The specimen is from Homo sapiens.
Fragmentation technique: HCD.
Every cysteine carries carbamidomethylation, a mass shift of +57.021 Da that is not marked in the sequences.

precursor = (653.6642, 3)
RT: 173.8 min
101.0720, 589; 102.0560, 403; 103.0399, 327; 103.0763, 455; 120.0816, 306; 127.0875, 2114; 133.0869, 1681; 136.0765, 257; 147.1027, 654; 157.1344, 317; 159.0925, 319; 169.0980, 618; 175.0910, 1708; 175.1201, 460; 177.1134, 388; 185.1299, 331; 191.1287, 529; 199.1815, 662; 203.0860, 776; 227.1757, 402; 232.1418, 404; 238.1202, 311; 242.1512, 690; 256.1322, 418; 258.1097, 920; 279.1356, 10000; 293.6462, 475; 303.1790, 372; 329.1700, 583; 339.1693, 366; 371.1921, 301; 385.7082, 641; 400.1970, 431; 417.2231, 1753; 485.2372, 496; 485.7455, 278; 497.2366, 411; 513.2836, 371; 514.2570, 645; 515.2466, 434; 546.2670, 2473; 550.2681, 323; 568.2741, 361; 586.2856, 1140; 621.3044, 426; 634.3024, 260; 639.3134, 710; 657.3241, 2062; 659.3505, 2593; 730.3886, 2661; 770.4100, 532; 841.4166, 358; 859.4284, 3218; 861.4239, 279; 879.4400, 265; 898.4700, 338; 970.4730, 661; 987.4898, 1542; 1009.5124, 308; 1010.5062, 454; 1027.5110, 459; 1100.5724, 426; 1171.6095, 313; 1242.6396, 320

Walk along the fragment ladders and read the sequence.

The precursor appears at m/z 653.6642 with charge 3+; its neutral mass is 1957.971 Da.

y series (read from the C-terminus; start 19.018, water plus a proton):
y1 175.1201: +156.1023 = R
y2 232.1418: +57.0217 = G
y3 303.1790: +71.0372 = A
y4 417.2231: +114.0441 = N
y5 546.2670: +129.0439 = E
y6 659.3505: +113.0835 = L/I
y7 730.3886: +71.0381 = A
y8 859.4284: +129.0398 = E
y9 987.4898: +128.0614 = Q
y10 1100.5724: +113.0826 = L/I
y11 1171.6095: +71.0371 = A
y12 1242.6396: +71.0301 = A
Beyond the last y ion, up to the whole peptide (MH+): 716.34 = a stretch of undetermined residues

Together the steps give <gap 716.34>AALQEALENAGR, with each open stretch written as its mass. Leu and Ile weigh the same, so both are written L.

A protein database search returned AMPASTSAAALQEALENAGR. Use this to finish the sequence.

- AMPASTSA: calculated 716.316, observed 716.34
Total: 1957.953 Da calculated, 1957.971 Da from the precursor.

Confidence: 99%
Peak assignments: {"175.1201": "y1", "232.1418": "y2", "303.1790": "y3", "417.2231": "y4", "546.2670": "y5", "659.3505": "y6", "730.3886": "y7", "859.4284": "y8", "987.4898": "y9", "1100.5724": "y10", "1171.6095": "y11", "1242.6396": "y12", "203.0860": "b2", "400.1970": "y4-NH3", "841.4166": "y8-H2O", "970.4730": "y9-NH3", "175.0910": "a2", "238.1202": "PAS-H2O internal", "256.1322": "PAS internal", "371.1921": "LQE internal", "515.2466": "PASTSA internal", "101.0720": "immonium Q", "102.0560": "immonium E"}